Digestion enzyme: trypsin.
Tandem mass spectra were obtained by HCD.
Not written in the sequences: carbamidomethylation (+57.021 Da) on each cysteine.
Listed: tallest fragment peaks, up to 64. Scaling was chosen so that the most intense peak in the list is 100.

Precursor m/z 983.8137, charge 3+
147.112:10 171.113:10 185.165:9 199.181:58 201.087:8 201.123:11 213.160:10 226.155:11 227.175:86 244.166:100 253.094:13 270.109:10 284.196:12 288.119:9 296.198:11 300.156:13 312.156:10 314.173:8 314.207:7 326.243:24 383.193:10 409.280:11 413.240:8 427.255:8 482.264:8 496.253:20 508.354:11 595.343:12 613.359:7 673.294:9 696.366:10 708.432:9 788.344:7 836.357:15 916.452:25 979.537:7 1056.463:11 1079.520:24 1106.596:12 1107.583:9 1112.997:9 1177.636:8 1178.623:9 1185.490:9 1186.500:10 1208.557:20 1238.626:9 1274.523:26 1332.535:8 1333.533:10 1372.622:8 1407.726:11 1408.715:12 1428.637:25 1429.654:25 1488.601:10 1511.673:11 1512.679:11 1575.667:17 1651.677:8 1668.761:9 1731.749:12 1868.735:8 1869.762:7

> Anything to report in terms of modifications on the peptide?
Yes, the peptide has oxidation on M14.

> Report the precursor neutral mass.
Mass (neutral) 2948.419 Da, computed as (m/z − 1.00728) × 3.

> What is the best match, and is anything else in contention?
1. LLVAESILSEYGVM[Oxidation]GYEYGYTVHDPK, firm, 99%

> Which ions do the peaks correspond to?
m/z 147.112: y1
m/z 171.113: int(VA)
m/z 185.165: int(LV-CO)
m/z 199.181: a2
m/z 201.087: int(AE)
m/z 201.123: int(SI)
m/z 213.160: int(LV)
m/z 226.155: y2-H2O
m/z 227.175: b2
m/z 244.166: y2
m/z 253.094: int(HD)
m/z 270.109: int(AES-H2O)
m/z 284.196: int(LVA)
m/z 288.119: int(AES)
m/z 296.198: int(SIL-H2O)
m/z 300.156: int(VAE)
m/z 314.207: int(SIL)
m/z 326.243: b3
m/z 413.240: int(LVAE)
m/z 496.253: y4
m/z 595.343: b6-H2O
m/z 613.359: b6
m/z 696.366: y6
m/z 708.432: b7-H2O
m/z 788.344: y13²⁺
m/z 916.452: y8
m/z 1079.520: y9
m/z 1208.557: y10
m/z 1428.637: y12
m/z 1511.673: y13-CH4SO
m/z 1512.679: y13-CH4SO iso1
m/z 1575.667: y13
m/z 1731.749: y15

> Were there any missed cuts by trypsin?
No.